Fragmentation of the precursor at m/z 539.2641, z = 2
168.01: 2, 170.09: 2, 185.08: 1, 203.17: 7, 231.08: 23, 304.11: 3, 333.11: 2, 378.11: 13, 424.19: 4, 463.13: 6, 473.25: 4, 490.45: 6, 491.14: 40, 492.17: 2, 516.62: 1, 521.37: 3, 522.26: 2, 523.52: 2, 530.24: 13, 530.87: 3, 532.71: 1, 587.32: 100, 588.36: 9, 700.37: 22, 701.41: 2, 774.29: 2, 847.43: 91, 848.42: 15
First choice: TEFLPGEER [0.99]
Formula: C47H72N12O17
Calculated monoisotopic mass: 1076.5138 Da
Bond coverage: 5 of 8
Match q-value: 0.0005
Protein match: Leucyl aminopeptidase (Aminopeptidase T) (SAMN02745229_00281, A0A1M5QEV9)
Position in protein: 368-376
Protein's organism: Butyrivibrio fibrisolvens
Residues the ladder does not order: T1-E2, G6-E7, E8-R9
Fragment ions: 587.32 = y5, 847.43 = y7, 491.14 = b4, 231.08 = b2, 700.37 = y6, 848.42 = y7 isotope, 378.11 = b3, 530.24 = p-H2O++, 203.17 = a2, 463.13 = a4, 490.45 = y4, 424.19 = y7++, 304.11 = y2, 492.17 = b4 isotope, 701.41 = y6 isotope, 774.29 = b7

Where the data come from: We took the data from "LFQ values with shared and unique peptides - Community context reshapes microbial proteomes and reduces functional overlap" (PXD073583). Recorded for this sample: medium: YCFA medium. Enzymatic digestion was performed using trypsin. Ion dissociation was performed by CID. Fragment masses are of low resolution, good to about 0.5 m/z.